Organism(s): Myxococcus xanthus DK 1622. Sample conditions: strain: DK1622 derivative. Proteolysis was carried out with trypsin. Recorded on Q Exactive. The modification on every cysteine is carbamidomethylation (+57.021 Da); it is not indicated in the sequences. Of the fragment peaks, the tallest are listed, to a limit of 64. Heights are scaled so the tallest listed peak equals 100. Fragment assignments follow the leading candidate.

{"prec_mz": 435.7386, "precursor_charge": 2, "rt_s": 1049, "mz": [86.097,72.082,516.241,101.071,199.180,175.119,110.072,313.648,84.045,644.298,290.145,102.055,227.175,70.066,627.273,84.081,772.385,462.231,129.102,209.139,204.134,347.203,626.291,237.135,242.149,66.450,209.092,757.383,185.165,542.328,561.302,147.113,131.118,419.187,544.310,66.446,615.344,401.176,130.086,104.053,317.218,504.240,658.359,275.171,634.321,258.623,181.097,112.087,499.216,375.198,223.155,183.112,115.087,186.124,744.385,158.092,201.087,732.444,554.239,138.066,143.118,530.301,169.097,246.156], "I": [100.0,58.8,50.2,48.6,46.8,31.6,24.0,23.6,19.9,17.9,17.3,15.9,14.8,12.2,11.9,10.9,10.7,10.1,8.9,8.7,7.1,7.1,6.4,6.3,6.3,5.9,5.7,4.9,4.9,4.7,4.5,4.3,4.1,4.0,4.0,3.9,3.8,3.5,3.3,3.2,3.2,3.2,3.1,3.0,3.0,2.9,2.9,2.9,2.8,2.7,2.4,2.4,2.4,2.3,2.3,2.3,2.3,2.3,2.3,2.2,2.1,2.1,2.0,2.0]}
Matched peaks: 175.119 = y1 +R, 290.145 = y2 +D, 419.187 = y3 +E, 516.241 = y4 +P, 258.623 = y4²⁺, 644.298 = y5 +Q, 757.383 = y6 +L, 227.175 = b2 +LL, 158.092 = y1-NH3, 401.176 = y3-H2O, 499.216 = y4-NH3, 626.291 = y5-H2O, 627.273 = y5-NH3, 313.648 = y5-H2O²⁺, 199.180 = a2, 242.149 = internal LQ, 70.066 = immonium P, 84.045 = immonium E-H2O, 86.097 = immonium L/I, 101.071 = immonium Q, 102.055 = immonium E, 112.087 = immonium R-NH3
Shortlist:
* LLQPEDR [firm, 99%]
Modified residues: none
Chemical formula: C37H63N11O13
Calculated mass: 869.4607 Da
Intensity explained: 64%
Bonds covered: 6 of 6
From protein: Response regulator (MXAN_6627, Q1CXX8)
Organism: Myxococcus xanthus
Residues whose order the peaks leave open: none